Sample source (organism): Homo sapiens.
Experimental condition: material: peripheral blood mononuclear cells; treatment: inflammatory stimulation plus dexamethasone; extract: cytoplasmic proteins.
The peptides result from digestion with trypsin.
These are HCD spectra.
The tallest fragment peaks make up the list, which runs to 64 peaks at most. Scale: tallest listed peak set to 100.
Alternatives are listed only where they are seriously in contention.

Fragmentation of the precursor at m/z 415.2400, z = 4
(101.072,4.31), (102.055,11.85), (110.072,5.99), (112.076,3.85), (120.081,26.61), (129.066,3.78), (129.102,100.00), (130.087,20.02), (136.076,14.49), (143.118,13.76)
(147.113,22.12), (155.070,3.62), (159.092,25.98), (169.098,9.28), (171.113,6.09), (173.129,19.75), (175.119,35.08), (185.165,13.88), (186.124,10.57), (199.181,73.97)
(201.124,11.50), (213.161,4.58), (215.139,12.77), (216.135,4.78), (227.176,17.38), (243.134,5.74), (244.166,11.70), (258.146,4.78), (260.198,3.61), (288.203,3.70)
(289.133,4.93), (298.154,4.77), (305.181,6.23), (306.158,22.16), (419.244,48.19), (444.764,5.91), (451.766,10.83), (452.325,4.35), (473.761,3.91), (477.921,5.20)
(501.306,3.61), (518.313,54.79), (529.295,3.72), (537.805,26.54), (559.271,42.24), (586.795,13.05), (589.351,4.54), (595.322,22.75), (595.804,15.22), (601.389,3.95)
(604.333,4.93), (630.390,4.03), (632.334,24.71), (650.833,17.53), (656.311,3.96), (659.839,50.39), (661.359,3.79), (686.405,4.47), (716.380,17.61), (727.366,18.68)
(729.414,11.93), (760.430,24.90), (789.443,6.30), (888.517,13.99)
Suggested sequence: ILIEDWKKAREEK
Probability correct: 0.90
Modified residues: none | Molecular formula: C75H124N20O22 | Error: +6.6 ppm | Share of listed intensity explained: 48% | Bond coverage: 8 of 12 | Protein match: Glucosidase 2 subunit beta (PRKCSH, P14314) | Species: Homo sapiens | Residues whose order the peaks leave open: A9-E12
Peak identities: 147.113 y1 | 632.334 y5 | 760.430 y6 | 888.517 y7 | 444.764 y7 2+ | 537.805 y8 2+ | 595.322 y9 2+ | 659.839 y10 2+ | 716.380 y11 2+ | 477.921 y11 3+ | 227.176 b2 | 129.102 y1-H2O | 130.087 y1-NH3 | 258.146 y2-H2O | 529.295 y8-NH3 2+ | 650.833 y10-H2O 2+ | 199.181 a2 | 102.055 immonium E | 159.092 immonium W